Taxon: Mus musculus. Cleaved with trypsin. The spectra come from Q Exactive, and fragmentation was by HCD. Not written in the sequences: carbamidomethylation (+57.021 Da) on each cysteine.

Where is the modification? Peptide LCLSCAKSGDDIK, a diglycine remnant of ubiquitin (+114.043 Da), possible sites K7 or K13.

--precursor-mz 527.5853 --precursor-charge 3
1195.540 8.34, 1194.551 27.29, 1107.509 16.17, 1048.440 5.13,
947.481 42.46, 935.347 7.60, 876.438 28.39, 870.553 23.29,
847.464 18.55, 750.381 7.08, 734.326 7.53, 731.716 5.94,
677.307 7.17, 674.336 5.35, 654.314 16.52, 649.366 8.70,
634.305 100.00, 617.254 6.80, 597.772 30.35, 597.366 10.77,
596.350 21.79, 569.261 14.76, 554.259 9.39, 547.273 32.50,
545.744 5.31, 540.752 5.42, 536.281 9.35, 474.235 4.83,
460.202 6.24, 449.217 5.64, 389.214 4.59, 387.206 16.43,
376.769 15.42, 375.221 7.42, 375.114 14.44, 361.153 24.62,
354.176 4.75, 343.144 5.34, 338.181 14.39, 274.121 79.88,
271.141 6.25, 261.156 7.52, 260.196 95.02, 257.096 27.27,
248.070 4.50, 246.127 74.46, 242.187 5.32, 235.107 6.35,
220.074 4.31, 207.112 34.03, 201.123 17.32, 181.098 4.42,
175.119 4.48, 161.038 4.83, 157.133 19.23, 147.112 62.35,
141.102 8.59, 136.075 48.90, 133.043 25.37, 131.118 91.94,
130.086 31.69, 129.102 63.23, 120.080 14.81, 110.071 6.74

The site is K7, and the peptide is written LCLSCAK[+114.0429]SGDDIK. Putting the modification on K7 matches y1 at 147.112, y2 at 260.196 and y6 at 634.305; putting it on K13 does not.

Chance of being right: 99%
Ions assigned: 147.112 y1 | 260.196 y2 | 375.221 y3 | 547.273 y5 | 634.305 y6 | 876.438 y7 | 947.481 y8 | 1107.509 y9 | 554.259 y9^2+ | 1194.551 y10 | 597.772 y10^2+ | 654.314 y11^2+ | 734.326 y12^2+ | 274.121 b2 | 387.206 b3 | 474.235 b4 | 129.102 y1-18 | 130.086 y1-17 | 242.187 y2-18 | 545.744 y9-17^2+ | 246.127 a2 | 201.123 LS internal | 220.074 SC-28 internal | 248.070 SC internal | 343.144 CLS-18 internal | 361.153 CLS internal | 375.114 SGDD internal | 133.043 immonium C(cam)